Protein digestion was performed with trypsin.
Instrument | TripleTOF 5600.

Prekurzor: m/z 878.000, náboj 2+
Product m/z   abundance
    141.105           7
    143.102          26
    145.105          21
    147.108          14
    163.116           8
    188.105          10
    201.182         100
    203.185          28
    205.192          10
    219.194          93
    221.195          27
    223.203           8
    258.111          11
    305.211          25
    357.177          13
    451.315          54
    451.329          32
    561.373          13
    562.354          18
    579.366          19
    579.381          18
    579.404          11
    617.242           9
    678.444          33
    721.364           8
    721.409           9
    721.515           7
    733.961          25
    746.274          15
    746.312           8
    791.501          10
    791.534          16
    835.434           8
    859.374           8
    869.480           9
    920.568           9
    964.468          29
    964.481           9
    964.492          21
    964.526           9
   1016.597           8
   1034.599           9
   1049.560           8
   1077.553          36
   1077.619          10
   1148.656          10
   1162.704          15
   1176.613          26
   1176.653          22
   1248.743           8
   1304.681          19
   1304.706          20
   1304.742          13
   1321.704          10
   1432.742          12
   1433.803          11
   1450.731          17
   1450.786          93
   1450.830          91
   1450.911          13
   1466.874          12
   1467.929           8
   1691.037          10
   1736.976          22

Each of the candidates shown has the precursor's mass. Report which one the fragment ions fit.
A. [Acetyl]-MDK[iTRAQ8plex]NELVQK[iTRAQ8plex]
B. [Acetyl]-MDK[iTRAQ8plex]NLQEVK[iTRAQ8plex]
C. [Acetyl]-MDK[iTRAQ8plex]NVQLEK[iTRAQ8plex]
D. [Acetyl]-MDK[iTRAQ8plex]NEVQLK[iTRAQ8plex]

[Acetyl]-MDK[iTRAQ8plex]NELVQK[iTRAQ8plex], labeled A.

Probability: 99%
Marked peaks: 305.211 = cleaved tag, 357.177 = int NEL, 451.315 = y1, 562.354 = y2-NH3, 579.381 = y2, 678.444 = y3, 733.961 = y7²⁺, 791.534 = y4, 835.434 = b4, 869.480 = p-NH3²⁺, 920.568 = y5, 964.468 = b5, 1016.597 = y6-H2O, 1034.599 = y6, 1049.560 = a6, 1077.553 = b6, 1176.613 = b7, 1304.681 = b8